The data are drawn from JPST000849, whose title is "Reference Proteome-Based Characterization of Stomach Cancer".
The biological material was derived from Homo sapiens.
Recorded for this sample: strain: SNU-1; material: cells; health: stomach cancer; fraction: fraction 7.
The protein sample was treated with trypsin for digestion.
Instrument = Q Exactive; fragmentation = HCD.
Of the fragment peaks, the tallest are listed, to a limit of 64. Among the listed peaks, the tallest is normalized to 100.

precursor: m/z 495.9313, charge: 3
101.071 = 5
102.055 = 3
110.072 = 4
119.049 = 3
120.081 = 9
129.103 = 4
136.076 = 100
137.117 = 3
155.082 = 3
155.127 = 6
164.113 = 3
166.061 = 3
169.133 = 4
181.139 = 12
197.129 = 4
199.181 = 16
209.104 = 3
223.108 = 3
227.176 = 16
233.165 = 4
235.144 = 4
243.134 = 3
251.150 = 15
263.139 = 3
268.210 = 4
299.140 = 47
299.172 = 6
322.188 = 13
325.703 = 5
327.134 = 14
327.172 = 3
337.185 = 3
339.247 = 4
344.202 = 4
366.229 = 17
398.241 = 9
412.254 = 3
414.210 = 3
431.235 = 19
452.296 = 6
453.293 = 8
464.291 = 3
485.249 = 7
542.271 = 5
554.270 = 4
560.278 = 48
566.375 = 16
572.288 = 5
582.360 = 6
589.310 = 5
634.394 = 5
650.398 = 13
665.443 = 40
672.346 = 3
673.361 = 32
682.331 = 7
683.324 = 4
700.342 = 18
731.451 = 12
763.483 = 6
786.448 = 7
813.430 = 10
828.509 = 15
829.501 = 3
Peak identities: y1 at 181.14, y2 at 344.20, y3 at 431.24, y4 at 560.28, y5 at 673.36, y5^2 at 337.19, y6 at 786.45, b2 at 251.15, b3 at 322.19, b4 at 485.25, b5 at 572.29, b6 at 700.34, b7 at 813.43, y1-NH3 at 164.11, y3-NH3 at 414.21, y4-H2O at 542.27, b5-H2O at 554.27, b6-H2O at 682.33, a6 at 672.35, internal-LL-CO at 199.18, internal-HA at 209.10, internal-LL at 227.18, internal-LE at 243.13, immonium Q at 101.07, immonium E at 102.06, immonium H at 110.07, immonium Y at 136.08
Possible peptides:
#1 IHAYSQLLESYR(+6.02): 0.99
Calculated monoisotopic mass: 1484.7719 Da | Mass error: +0.1 ppm | Explained intensity: 55% | Cleavages seen: 10 of 11 | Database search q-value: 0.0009 | Protein: 26S proteasome non-ATPase regulatory subunit 6 (PSMD6, Q15008) | Measured neutral mass: 1484.772 Da | Order taken from the database: I1-H2